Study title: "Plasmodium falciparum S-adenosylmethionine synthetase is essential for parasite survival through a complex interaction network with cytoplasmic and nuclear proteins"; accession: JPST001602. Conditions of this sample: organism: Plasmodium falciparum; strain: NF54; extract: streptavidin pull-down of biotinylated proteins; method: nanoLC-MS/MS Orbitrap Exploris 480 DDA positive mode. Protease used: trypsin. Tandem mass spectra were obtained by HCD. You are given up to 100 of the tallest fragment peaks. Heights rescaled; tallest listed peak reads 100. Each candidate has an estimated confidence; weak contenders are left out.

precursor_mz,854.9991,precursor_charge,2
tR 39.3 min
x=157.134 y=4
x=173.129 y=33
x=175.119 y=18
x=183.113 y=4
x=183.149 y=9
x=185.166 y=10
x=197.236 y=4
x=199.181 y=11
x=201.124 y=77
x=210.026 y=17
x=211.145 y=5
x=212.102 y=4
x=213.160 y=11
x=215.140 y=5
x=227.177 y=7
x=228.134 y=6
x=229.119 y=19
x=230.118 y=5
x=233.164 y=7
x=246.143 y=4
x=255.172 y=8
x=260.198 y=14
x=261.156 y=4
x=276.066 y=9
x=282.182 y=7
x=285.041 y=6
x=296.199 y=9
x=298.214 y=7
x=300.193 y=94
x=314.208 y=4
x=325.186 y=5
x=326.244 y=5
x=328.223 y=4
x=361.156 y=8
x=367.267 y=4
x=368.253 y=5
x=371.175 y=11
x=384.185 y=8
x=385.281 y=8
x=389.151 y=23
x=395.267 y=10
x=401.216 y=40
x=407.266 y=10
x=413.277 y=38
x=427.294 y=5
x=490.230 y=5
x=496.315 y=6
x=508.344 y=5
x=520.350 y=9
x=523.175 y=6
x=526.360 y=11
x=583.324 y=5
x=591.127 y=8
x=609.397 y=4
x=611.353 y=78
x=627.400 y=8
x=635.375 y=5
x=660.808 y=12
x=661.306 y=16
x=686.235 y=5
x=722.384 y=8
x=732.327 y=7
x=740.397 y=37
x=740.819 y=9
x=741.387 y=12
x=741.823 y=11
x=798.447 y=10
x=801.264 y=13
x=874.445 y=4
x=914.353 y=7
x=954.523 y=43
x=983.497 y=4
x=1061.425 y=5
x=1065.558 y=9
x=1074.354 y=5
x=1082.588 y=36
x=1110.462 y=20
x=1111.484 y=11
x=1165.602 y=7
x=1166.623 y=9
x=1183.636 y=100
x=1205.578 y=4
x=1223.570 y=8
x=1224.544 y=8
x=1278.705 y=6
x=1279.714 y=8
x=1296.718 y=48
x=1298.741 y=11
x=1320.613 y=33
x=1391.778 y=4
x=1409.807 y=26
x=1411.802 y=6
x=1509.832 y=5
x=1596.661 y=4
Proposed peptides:
* SLVLLTQTLEPLPER 99%
Mods: none
Precursor error: +3.8 ppm
Intensity explained: 62%
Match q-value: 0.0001
Residues the ladder does not order: S1-L2, T8-L9, P11-L12, P13-E14
Annotation:
ion	m/z
y10	1183.636
b3	300.193
y5	611.353
b2	201.124
y11	1296.718
y8	954.523
y3	401.216
b4	413.277
y6	740.397
y9	1082.588
a2	173.129
y12	1409.807
y1	175.119
b5	526.360
int LV	213.160
int LL-CO	199.181
int LV-CO	185.166
b4-H2O	395.267
y9-NH3	1065.558
int PL-CO	183.149
y11-H2O+i	1279.714
y6-H2O	722.384
a4	385.281
y3-NH3	384.185
b3-H2O	282.182
int LL	227.177
y11-H2O	1278.705
int LT	215.140
int VLLT	427.294
int PL	211.145
int LVL	326.244
b2-H2O	183.113
int LLT	328.223
b6-H2O	609.397